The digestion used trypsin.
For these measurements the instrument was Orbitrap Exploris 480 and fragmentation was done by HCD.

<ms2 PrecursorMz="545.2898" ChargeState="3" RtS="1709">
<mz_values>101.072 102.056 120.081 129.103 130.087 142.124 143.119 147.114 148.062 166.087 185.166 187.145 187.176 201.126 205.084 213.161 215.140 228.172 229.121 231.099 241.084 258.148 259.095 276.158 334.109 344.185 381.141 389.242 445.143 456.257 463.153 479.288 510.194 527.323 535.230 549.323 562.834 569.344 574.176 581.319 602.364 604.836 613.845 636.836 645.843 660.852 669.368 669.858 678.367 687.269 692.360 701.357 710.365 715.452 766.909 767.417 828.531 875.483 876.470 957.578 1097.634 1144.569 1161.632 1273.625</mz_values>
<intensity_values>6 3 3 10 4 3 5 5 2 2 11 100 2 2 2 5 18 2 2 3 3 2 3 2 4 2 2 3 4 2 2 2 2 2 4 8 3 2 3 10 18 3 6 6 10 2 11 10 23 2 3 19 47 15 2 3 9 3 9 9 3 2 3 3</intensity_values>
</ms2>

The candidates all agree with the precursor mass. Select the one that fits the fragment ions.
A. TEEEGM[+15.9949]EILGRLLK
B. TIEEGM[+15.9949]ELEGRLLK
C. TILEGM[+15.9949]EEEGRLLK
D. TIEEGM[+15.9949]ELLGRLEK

D

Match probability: 99%
Identified fragments: 102.056 imm(E); 129.103 y1-H2O; 130.087 y1-NH3; 147.114 y1; 187.145 a2; 215.140 b2; 231.099 int EE-CO; 241.084 int EE-H2O; 258.148 y2-H2O; 259.095 int EE; 276.158 y2; 334.109 int EGM[+15.9949]; 344.185 b3; 389.242 y3; 456.257 int GRLE; 463.153 int EEGM[+15.9949]; 479.288 y8^2+; 549.323 y10-CH4SO^2+; 581.319 y10^2+; 602.364 y5; 613.845 y11-CH4SO^2+; 636.836 y11-H2O^2+; 645.843 y11^2+; 678.367 y12-CH4SO^2+; 701.357 y12-H2O^2+; 710.365 y12^2+; 715.452 y6; 766.909 y13^2+; 767.417 y13^2+ isotope; 828.531 y7; 957.578 y8; 1097.634 y10-CH4SO; 1161.632 y10